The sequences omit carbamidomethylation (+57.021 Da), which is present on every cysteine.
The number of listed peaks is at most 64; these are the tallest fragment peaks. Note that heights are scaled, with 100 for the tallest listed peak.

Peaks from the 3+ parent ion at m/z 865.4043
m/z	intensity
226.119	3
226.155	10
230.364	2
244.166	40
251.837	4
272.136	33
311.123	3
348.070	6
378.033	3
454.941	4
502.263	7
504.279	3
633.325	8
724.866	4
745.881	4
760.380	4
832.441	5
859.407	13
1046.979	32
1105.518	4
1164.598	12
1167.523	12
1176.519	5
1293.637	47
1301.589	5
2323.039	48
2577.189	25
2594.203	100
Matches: {"RDVRPPAGWEEPGASNNSGDNGSPK": "60%"}
Ions assigned:
226.119	int. PAG
226.155	y2-H2O
244.166	y2
272.136	b2
502.263	y5
832.441	b8-NH3
859.407	prec-H2O³⁺
1046.979	b20²⁺
1164.598	b10
1167.523	b23-NH3²⁺
1293.637	b11
1301.589	y14
2594.203	prec

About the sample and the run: Proteomics-type runs of Bacillus samples. Sample conditions: organism: Bacillus sp. The protein sample was treated with trypsin for digestion.